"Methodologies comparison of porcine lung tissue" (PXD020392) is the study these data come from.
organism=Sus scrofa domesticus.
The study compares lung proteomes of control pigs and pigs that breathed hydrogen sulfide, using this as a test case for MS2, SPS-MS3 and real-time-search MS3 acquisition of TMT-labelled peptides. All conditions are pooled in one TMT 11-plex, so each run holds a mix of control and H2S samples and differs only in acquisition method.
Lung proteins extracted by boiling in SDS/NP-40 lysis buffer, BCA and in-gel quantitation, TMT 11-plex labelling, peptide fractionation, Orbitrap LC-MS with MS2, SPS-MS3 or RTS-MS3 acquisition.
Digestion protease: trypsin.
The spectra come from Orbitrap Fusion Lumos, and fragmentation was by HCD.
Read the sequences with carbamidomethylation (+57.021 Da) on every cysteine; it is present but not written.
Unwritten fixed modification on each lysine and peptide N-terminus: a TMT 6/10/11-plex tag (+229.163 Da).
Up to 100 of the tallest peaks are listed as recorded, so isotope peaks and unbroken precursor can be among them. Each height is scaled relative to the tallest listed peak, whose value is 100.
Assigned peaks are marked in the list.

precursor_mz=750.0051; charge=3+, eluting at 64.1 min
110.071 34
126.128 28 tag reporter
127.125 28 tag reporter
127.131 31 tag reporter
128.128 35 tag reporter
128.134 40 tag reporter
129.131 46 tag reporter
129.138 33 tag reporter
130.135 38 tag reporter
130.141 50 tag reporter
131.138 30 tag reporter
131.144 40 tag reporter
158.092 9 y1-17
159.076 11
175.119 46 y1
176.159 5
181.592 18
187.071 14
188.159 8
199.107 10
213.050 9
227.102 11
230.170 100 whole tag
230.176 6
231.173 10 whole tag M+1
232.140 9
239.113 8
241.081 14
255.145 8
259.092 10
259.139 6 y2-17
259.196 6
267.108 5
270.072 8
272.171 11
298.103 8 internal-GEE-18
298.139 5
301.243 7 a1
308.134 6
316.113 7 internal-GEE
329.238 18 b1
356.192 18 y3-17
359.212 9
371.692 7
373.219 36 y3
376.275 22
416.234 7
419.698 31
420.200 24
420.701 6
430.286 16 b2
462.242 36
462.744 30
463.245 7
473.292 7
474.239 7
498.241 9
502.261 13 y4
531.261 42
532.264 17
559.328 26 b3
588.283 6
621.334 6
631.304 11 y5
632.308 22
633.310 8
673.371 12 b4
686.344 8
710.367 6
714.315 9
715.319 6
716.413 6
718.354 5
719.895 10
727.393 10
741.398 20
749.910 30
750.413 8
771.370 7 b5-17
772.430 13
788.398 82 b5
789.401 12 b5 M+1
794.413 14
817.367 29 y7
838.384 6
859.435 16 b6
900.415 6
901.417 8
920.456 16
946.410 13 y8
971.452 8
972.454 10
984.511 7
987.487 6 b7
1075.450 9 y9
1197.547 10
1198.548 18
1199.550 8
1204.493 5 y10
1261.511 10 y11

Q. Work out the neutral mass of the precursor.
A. 2246.993 Da, from (m/z − 1.00728) × 3.

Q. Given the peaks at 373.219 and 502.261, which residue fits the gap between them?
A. With a residue mass of 129.043, glutamate (E) matches the gap of 129.042.

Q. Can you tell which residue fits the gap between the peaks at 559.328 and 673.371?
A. Gap of 114.043 observed, consistent with residue mass 114.043 for asparagine (N).

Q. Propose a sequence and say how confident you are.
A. VTENDAQGEEEGEEEPTR - 99%

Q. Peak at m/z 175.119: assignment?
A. The ion at m/z 175.119 is y1, corresponding to the last residue (R), charge 1+.